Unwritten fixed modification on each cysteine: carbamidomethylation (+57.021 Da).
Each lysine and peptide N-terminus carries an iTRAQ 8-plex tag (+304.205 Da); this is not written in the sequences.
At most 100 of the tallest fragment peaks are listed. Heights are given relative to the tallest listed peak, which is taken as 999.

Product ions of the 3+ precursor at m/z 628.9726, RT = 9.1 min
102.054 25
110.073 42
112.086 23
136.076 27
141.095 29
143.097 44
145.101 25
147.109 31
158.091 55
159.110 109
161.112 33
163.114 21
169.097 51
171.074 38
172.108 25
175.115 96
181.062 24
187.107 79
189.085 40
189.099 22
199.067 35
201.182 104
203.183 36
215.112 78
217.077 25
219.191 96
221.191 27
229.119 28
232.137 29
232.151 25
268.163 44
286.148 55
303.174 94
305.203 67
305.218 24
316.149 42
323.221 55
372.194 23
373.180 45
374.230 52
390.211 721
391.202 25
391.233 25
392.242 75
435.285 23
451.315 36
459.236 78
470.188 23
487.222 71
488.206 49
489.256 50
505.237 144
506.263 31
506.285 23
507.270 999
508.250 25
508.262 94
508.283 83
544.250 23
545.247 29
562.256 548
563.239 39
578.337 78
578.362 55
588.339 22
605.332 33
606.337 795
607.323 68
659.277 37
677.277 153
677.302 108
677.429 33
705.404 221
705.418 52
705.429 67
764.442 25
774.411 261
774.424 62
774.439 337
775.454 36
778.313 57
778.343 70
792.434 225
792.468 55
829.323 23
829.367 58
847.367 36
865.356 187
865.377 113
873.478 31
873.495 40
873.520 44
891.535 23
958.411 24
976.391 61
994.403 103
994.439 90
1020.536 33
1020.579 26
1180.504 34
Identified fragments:
175.115: y1 +R
232.137: y2 +G
303.174: y3 +A
390.211: y4 +S
505.237: y5 +N(deam)
562.256: y6 +G
677.277: y7 +D
778.343: y8 +T
865.356: y9 +S
994.403: y10 +E
1180.504: y12 +SV
392.242: b1 +S
507.270: b2 +D
606.337: b3 +V
705.404: b4 +V
792.434: b5 +S
1020.536: b7 +VE
158.091: y1-NH3
215.112: y2-NH3
286.148: y3-NH3
372.194: y4-H2O
373.180: y4-NH3
487.222: y5-H2O
488.206: y5-NH3
544.250: y6-H2O
659.277: y7-H2O
976.391: y10-H2O
489.256: b2-H2O
588.339: b3-H2O
774.424: b5-H2O
873.495: b6-H2O
578.337: a3
764.442: a5
159.110: internal-VS-CO
169.097: internal-VS-H2O
171.074: internal-ST-H2O
187.107: internal-VS
189.085: internal-ST
229.119: internal-VE
316.149: internal-SVE
102.054: imm E
112.086: imm R-NH3
Possible peptides:
1) SDVVSVESTDGN(deam)SAGR: secure
Elemental formula: C68[13C]7H125N22[15N]O33
Precursor mass error: -2.9 ppm
Matched intensity: 65%
Neutral mass: 1883.896 Da
Residues whose order the peaks leave open: none

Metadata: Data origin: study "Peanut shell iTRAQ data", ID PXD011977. Material from Arachis hypogaea was analysed. Sample conditions: run type: fraction series; material: shell; extract: high-pH reversed-phase peptide fraction; itraq channels: mixed treatment conditions. Enzyme used for proteolysis: trypsin. MS instrument: TripleTOF 5600.